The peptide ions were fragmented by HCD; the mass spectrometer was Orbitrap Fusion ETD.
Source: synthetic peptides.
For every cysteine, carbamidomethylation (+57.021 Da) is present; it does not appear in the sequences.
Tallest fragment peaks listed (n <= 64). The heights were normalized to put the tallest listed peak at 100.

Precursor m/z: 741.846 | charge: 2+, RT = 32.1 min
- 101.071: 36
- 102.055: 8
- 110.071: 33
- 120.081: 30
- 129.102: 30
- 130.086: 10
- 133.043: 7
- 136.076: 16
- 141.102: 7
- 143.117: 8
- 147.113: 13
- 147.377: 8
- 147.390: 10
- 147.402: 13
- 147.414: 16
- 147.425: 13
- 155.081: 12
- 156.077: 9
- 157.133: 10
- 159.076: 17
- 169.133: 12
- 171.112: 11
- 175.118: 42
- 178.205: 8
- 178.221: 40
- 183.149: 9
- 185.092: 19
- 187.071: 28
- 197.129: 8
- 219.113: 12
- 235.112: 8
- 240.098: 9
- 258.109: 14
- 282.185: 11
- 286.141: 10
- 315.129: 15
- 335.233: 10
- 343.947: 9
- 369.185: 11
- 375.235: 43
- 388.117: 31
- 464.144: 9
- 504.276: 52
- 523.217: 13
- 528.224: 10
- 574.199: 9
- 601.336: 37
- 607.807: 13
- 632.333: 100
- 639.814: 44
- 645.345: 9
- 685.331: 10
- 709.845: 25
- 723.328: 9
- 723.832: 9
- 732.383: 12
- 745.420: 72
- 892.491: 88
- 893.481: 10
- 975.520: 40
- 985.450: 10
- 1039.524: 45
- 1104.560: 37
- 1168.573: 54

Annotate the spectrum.
ion	m/z
y1	175.12
y3	375.24
y4	504.28
y5	632.33
y6	745.42
y7	892.49
y8	1039.52
y9	1168.57
b2	187.07
b3	315.13
y8-CH4SO	975.52
y9-CH4SO	1104.56
y10-H2O++	639.81
a2	159.08
precursor-CH4SO++	709.85
internal EQ-H2O	240.10
internal EQ	258.11
imm(Q)	101.07
imm(E)	102.06
imm(F)	120.08
y7 M+1	893.48

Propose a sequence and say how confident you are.
GEQEM[Oxidation]FLQETVR
Confidence: 0.99